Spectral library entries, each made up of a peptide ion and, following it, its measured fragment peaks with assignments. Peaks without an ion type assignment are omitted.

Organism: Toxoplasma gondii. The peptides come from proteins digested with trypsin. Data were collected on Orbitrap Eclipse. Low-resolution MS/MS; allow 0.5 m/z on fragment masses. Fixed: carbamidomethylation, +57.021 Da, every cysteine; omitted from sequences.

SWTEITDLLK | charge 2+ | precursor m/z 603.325
86.10 16 immonium L/I
129.13 18 y1-H2O
147.12 8 y1
159.03 11 immonium W
246.16 76 a2
260.24 7 y2
274.17 55 b2
357.26 6 b3-H2O
373.29 10 y3
375.15 6 b3
486.34 6 b4-H2O
488.41 9 y4
589.40 23 y5
590.45 9 y5 isotope
702.55 34 y6
703.53 12 y6 isotope
813.57 6 y7-H2O
831.58 28 y7
832.58 12 y7 isotope
914.63 7 y8-H2O
932.62 100 y8
933.60 44 y8 isotope
1059.65 7 b9
Probability correct: 99%

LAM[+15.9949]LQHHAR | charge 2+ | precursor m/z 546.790
110.08 17 immonium H
157.10 28 y1-H2O or a2
175.12 46 y1
185.08 35 b2
246.15 40 y2
304.21 11 a3
332.15 34 b3
381.33 38 y6^2
383.29 56 y3
445.21 13 b4
490.36 74 y8^2
520.32 100 y4
521.33 28 y4 isotope
648.42 80 y5
649.38 33 y5 isotope
761.51 64 y6
762.43 30 y6 isotope
847.48 14 b7
908.54 22 y7
909.59 12 y7 isotope
Probability correct: 99%

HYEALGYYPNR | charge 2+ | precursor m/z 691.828
136.07 14 immonium Y
175.11 27 y1
273.17 66 a2
301.19 74 b2
369.24 13 y3-NH3
386.30 16 y3
412.33 22 b3-H2O
501.26 26 b4
549.31 17 y4
614.40 17 b5
712.39 12 y5
769.49 51 y6
770.54 21 y6 isotope
882.61 27 y7
883.57 12 y7 isotope
953.58 35 y8
954.59 19 y8 isotope
1082.64 100 y9
1083.62 52 y9 isotope
1245.68 56 y10
1246.78 34 y10 isotope
Probability correct: 99%

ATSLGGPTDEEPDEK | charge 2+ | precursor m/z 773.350
129.07 100 y1-H2O
147.10 66 y1
173.06 52 b2
242.22 64 b3-H2O
258.16 46 y2-H2O
276.18 40 y2
355.31 32 b4-H2O
374.19 35 y3-NH3
459.39 33 a6
488.37 74 y4
599.33 32 y5-H2O
1058.70 33 b11
1059.58 82 y9
1060.60 30 y9 isotope
1116.63 48 y10
1173.63 59 y11
Probability correct: 99%